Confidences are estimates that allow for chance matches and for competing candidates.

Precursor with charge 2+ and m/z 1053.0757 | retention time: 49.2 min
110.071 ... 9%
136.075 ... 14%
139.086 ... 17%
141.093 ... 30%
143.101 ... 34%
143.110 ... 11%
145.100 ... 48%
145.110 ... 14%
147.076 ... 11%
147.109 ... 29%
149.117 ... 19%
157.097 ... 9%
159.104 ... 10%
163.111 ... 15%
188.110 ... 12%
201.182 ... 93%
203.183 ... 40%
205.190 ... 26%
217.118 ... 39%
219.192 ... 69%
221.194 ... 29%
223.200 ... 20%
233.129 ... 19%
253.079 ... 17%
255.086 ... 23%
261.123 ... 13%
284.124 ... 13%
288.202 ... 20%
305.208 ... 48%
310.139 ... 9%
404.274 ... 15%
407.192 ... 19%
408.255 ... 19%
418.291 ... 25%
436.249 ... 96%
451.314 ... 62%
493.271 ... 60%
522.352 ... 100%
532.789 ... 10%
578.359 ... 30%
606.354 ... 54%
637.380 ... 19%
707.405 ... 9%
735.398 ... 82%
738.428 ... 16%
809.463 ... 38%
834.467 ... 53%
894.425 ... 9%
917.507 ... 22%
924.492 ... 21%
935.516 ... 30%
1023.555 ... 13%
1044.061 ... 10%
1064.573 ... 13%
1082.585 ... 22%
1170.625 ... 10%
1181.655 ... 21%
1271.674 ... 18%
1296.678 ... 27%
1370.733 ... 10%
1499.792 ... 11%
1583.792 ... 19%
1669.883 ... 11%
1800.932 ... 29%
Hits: {"[iTRAQ8plex]-MGIEVTFVDATDAK[iTRAQ8plex]": "secure, 99%"}
Mods: an iTRAQ 8-plex tag on the N-terminus and an iTRAQ 8-plex tag on K14; Theoretical neutral mass: 2104.1336 Da; Precursor mass error: +1.6 ppm; Share of listed intensity explained: 51%; Backbone bonds with an ion: 13 of 13; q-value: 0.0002; Protein: cystathionine gamma-lyase (C7M84_006448, A0A423TEZ4); Order taken from the database: none
Ions assigned:
m/z 451.314: y1
m/z 522.352: y2
m/z 637.380: y3
m/z 738.428: y4
m/z 809.463: y5
m/z 924.492: y6
m/z 1023.555: y7
m/z 1170.625: y8
m/z 1271.674: y9
m/z 1370.733: y10
m/z 1499.792: y11
m/z 1669.883: y13
m/z 436.249: b1
m/z 493.271: b2
m/z 606.354: b3
m/z 735.398: b4
m/z 834.467: b5
m/z 935.516: b6
m/z 1082.585: b7
m/z 1181.655: b8
m/z 1296.678: b9
m/z 1583.792: b12
m/z 917.507: b6-H2O
m/z 1064.573: b7-H2O
m/z 408.255: a1
m/z 578.359: a3
m/z 707.405: a4
m/z 1044.061: precursor-H2O²⁺

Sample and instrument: Organism of origin: Penaeus vannamei. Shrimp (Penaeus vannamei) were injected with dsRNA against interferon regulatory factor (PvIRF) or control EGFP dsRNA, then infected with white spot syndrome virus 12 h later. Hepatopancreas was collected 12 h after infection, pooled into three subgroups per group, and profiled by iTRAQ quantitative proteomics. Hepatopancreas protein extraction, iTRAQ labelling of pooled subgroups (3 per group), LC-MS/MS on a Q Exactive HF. The digest was prepared with trypsin. The instrument in this experiment was Q Exactive HF.